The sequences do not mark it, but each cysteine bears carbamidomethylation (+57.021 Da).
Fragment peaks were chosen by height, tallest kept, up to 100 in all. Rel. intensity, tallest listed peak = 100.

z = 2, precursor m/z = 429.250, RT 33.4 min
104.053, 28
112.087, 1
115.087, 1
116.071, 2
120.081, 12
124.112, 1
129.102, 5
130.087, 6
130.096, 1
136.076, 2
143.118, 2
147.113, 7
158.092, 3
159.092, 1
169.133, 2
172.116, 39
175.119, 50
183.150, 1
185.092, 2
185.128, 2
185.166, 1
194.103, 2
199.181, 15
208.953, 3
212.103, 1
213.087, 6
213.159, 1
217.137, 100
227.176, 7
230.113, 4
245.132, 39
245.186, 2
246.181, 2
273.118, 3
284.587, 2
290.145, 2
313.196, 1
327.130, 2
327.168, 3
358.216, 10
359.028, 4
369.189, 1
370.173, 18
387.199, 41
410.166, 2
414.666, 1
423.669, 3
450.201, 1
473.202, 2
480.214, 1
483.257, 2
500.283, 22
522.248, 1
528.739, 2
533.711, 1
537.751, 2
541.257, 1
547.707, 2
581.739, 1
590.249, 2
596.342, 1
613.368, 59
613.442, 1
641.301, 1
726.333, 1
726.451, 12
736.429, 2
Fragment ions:
175.119	y1
290.145	y2
387.199	y3
500.283	y4
613.368	y5
726.451	y6
245.132	b2
358.216	b3
158.092	y1-NH3
273.118	y2-NH3
369.189	y3-H2O
370.173	y3-NH3
483.257	y4-NH3
596.342	y5-NH3
217.137	a2
185.092	int. PD-CO
199.181	int. LL-CO
213.087	int. PD
227.176	int. LL
104.053	immonium M
112.087	immonium R-NH3
Ranking:
1) MLLIPDR (high)
Modified residues: none
Formula: C38H68N10O10S
Intensity explained: 75%
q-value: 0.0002
Protein: Coagulation factor XIII B chain isoform X1 (LOC106560552, A0ABM3CBD8)
Position in protein: 99-105

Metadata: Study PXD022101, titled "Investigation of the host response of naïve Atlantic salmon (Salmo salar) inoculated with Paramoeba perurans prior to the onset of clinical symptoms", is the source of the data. Species sampled: Salmo salar. Conditions of this sample: material: blood serum. Peptides were generated by digestion with trypsin. Mass spectrometer: Q Exactive. Fragmentation method: HCD.